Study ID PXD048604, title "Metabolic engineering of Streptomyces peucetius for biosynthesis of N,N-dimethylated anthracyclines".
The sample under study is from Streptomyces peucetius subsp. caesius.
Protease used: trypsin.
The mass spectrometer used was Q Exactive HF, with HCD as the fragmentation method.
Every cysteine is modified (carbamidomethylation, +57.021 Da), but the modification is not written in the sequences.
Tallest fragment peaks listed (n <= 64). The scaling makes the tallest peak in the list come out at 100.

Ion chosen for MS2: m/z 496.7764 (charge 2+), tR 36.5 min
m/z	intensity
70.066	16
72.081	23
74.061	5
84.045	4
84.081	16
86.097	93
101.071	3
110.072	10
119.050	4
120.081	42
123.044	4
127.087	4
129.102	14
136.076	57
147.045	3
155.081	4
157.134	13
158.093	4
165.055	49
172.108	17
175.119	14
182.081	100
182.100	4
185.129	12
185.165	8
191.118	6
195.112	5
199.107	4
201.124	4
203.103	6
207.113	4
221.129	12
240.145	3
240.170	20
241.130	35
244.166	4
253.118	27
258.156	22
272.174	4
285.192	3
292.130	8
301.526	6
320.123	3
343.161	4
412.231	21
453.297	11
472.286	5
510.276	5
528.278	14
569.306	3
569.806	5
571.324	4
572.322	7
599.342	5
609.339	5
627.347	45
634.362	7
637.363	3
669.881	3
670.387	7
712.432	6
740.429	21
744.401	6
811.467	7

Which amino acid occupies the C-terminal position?
Y = tyrosine.

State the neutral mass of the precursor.
991.538 Da. Working: subtract the proton mass 1.00728 from the m/z, then multiply by 2.

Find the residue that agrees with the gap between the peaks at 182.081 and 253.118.
The residue mass of alanine (A) is 71.037, which matches the gap of 71.037.

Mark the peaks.
182.08: y1 +Y | 253.12: y2 +A | 285.19: b3 +KGV | 528.28: b6 +GGE | 627.35: b7 +V | 740.43: b8 +L | 811.47: b9 +A | 191.12: b5-H2O 2+ | 609.34: b7-H2O | 712.43: a8 | 157.13: internal LA-CO | 185.13: internal LA | 343.16: internal VGGE | 72.08: imm(V) | 84.05: imm(E-H2O) | 84.08: imm(K-NH3) | 86.10: imm(L/I) | 136.08: imm(Y)

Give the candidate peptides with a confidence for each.
KGVGGEVLAY 99%

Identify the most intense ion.
That peak, m/z 182.081, is y1: the last residue (Y), charge 1+.

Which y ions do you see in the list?
y1 and y2.

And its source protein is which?
Small ribosomal subunit protein uS8 (rpsH, A0ABY6IA48), residues 121 to 130.

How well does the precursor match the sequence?
From the calculated m/z, 496.7742, an error of +4.4 ppm follows.